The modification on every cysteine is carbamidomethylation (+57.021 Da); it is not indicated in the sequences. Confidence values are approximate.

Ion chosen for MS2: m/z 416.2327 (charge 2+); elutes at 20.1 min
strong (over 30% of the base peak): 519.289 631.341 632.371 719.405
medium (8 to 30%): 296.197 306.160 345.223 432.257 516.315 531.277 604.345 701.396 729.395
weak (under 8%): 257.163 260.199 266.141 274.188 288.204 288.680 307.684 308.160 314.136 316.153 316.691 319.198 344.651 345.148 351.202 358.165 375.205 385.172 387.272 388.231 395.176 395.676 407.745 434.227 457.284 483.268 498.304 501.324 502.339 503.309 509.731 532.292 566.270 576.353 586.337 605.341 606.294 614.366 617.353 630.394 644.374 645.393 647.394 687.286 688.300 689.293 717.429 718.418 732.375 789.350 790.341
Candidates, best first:
  SLDELVR (confidence 0.85)
  SLDEIVR (confidence 0.05)
Mods: none; Elemental formula: C35H62N10O13; Calculated mass: 830.4498 Da; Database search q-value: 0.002; Source protein: Non-ribosomal peptide synthase MxaA (MXAN_4525, Q1D3T0); Protein positions: 117-123; Stretches of unproven order: S1-L2, V6-R7
Marked peaks for the leading candidate: 631.341 -> y5, 516.315 -> y4, 387.272 -> y3, 274.188 -> y2, 498.304 -> y4-H2O, 257.163 -> y2-NH3, 316.153 -> b3
Probably mixed in: LSLSSGLR, 2+, precursor 416.75. Ions: 288.204 -> y2, 345.223 -> y3, 432.257 -> y4, 519.289 -> y5, 632.371 -> y6, 719.405 -> y7

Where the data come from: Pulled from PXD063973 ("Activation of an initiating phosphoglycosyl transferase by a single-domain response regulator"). Species: Myxococcus xanthus DK 1622. Sample details: strain: DK1622 background; material: cells. Digestion was done with trypsin. The spectra come from Orbitrap Exploris 480, and fragmentation was by HCD.